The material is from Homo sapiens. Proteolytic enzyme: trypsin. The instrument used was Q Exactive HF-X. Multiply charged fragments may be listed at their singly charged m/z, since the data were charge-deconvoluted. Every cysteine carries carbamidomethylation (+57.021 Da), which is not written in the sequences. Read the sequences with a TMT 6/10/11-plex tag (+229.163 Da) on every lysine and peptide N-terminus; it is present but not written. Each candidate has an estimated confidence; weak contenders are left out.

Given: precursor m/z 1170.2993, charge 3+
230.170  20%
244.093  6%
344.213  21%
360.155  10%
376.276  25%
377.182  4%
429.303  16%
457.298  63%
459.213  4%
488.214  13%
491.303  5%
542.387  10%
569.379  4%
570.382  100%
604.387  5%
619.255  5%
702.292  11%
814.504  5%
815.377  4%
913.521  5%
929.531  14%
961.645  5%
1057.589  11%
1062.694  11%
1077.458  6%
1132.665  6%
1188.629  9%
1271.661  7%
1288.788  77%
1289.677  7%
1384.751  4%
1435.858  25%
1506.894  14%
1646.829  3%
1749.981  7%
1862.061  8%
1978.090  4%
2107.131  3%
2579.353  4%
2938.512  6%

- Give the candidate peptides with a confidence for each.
  NLIPFDQMTIEDLNEAFPETKLDK
Estimated probability: 99%

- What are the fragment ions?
  230.170: cleaved tag
244.093: int. DQ
344.213: b1+
360.155: int. PFD
376.276: y1+
429.303: a2+
457.298: b2+
488.214: int. PFDQ
491.303: y2+
542.387: a3+
570.382: b3+
604.387: y3+
619.255: int. PFDQM
814.504: b5+
913.521: int. PETKLD
929.531: b6+
961.645: y4+
1057.589: b7+
1062.694: y5+
1188.629: b8+
1271.661: b9-H2O+
1288.788: y7+
1289.677: b9+
1384.751: b10-H2O+
1435.858: y8+
1506.894: y9+
1646.829: b12+
1749.981: y11+
1978.090: y13+
2107.131: y14+

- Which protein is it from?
  ATP synthase peripheral stalk subunit d, mitochondrial (ATP5PD, O75947), residues 124 to 147.

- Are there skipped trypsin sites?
  1, located after K21.